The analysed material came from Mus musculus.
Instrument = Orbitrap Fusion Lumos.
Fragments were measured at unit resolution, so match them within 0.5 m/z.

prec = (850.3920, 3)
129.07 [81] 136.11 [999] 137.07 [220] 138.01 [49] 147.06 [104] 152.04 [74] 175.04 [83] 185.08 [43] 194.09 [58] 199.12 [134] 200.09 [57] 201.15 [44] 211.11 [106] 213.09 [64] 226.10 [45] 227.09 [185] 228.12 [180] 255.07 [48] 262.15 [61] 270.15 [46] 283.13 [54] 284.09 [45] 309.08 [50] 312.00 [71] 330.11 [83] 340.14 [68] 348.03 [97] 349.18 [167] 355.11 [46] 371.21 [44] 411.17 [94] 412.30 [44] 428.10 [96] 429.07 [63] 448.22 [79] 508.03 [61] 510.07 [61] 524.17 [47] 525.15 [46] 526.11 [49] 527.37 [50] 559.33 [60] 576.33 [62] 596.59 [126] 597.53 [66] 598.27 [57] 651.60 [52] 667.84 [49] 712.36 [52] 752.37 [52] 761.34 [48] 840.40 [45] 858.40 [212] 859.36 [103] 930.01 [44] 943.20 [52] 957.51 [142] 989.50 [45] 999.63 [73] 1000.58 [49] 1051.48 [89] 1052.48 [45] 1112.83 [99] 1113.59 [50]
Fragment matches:
ion	m/z
y1 +K	147.06
y2 +D	262.15
y3 +S	349.18
y3++	175.04
y4 +V	448.22
y5 +Q	576.33
y7 +GQ	761.34
y8 +P	858.40
y9 +M	989.50
b18++	1051.48
y1-H2O	129.07
y8-H2O	840.40
y18-H3PO4++	999.63
b2-NH3	211.11
y19++ or y20-H3PO4++	1112.83
y8 isotope	859.36
Best candidate: VQPEIEELDRS(ph)PSMPGQQVSDK (more likely than not) or VQPEIEELDRSPS(ph)MPGQQVSDK (less likely)
From protein: Synaptotagmin-5 (Syt5, Q9R0N5); Position in protein: 85-106; Protein's organism: Mus musculus; Measured neutral mass: 2548.154 Da